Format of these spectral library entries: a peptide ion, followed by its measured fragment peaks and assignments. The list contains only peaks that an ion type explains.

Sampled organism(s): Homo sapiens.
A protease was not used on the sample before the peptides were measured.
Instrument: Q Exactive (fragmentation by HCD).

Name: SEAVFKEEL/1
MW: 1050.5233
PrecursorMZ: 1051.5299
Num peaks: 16
84.081 16 immonium K-NH3
276.171 99 internal-FK
288.119 63 b3
359.192 28 a4
387.187 91 b4
405.213 16 internal-FKE
506.261 22 a5
516.244 24 b5-H2O
518.283 90 y4
534.256 66 b5
662.351 16 b6
665.351 90 y5
764.419 19 y6
835.457 21 y7
920.435 100 b8
1033.518 25 p-H2O
Reliability: 0.99

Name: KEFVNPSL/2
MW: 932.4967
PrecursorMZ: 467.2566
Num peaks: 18
70.066 92 immonium P
72.081 49 immonium V
84.045 7 immonium E-H2O
84.081 22 immonium K-NH3
86.097 100 immonium L/I
102.055 11 immonium E
120.081 11 immonium F
132.102 45 y1
157.097 11 internal-PS-CO
185.092 10 internal-PS
201.124 8 y2-H2O
219.133 7 y2
240.134 6 b2-H2O
316.186 19 y3
504.281 9 b4
601.298 31 b5-NH3
618.325 38 b5
802.410 8 b7
Reliability: 0.98

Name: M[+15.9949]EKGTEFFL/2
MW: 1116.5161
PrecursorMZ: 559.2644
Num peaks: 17
84.081 4 immonium K-NH3
86.097 26 immonium L/I
102.055 2 immonium E
120.081 100 immonium F
132.102 19 y1
277.085 2 b2
279.170 18 y2
420.183 3 b7(2+)
435.186 2 internal-GTEF
674.276 2 b6-H2O
692.291 11 b6
775.360 6 b7-CH4SO
811.363 2 a7
821.349 6 b7-H2O
839.359 27 b7
922.433 2 b8-CH4SO
986.428 4 b8
Reliability: 0.98

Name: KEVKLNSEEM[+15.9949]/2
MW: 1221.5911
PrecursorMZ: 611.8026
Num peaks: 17
86.097 18 immonium L/I
102.055 11 immonium E
166.053 100 y1
240.134 24 b2-H2O
277.085 53 y2-H2O
295.097 28 y2
357.215 19 b3
406.128 11 y3-H2O
485.308 20 b4
529.285 16 b9(2+)
579.805 56 p-CH4SO(2+)
598.395 12 b5
866.397 13 y7
928.512 23 b8
965.458 22 y8
1057.554 37 b9
1094.490 20 y9
Reliability: 0.99

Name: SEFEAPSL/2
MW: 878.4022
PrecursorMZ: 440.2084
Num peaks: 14
70.066 33 immonium P
86.097 100 immonium L/I
120.081 29 immonium F
132.102 34 y1
185.092 5 internal-PS
189.087 17 a2
201.124 6 y2-H2O
217.082 16 b2
219.134 10 y2
277.117 8 internal-EF
298.176 7 y3-H2O
316.186 16 y3
348.155 9 internal-FEA
564.232 6 b5
Reliability: 0.90

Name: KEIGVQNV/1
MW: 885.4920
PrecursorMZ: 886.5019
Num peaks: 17
72.082 7 immonium V
84.081 33 immonium K-NH3
86.097 11 immonium L/I
285.156 6 internal-GVQ
342.179 7 y3-H2O
360.189 10 y3
371.232 15 b3
398.242 9 internal-IGVQ
428.256 17 b4
499.325 15 a5
509.310 18 b5-H2O
527.319 100 b5
629.365 20 y6
655.379 25 b6
752.397 7 b7-NH3
769.423 14 b7
869.472 27 p-NH3
Reliability: 0.99